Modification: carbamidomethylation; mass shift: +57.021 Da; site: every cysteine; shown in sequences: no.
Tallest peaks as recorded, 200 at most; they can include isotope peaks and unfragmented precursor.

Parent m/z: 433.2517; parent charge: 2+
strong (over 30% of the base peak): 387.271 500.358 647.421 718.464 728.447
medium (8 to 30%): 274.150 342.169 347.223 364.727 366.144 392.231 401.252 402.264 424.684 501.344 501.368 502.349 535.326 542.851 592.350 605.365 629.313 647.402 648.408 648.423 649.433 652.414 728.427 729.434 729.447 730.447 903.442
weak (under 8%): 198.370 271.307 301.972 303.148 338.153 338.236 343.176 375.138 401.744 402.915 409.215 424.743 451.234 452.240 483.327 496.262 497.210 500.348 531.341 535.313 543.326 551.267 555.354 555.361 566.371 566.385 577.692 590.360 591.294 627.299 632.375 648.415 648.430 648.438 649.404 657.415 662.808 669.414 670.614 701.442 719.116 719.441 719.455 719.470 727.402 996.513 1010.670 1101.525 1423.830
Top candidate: M[Oxidation]AFIVLR 0.95
Mods: oxidation on M1 | Chemical formula: C40H68N10O9S | Explained intensity: 36% | Measured neutral mass: 864.489 Da
Fragment assignments:
338.153,a_3
366.144,b_3
387.271,y_3
401.252,precursor-CH4SO²⁺
424.743,precursor-NH3²⁺
483.327,y_4-NH3
500.358,y_4
647.421,y_5
648.423,y_5 13C
701.442,y_6-NH3
718.464,y_6

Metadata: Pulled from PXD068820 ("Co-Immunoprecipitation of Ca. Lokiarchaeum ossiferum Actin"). The sample was taken from Candidatus Lokiarchaeum ossiferum. Digest: trypsin. MS instrument: timsTOF HT.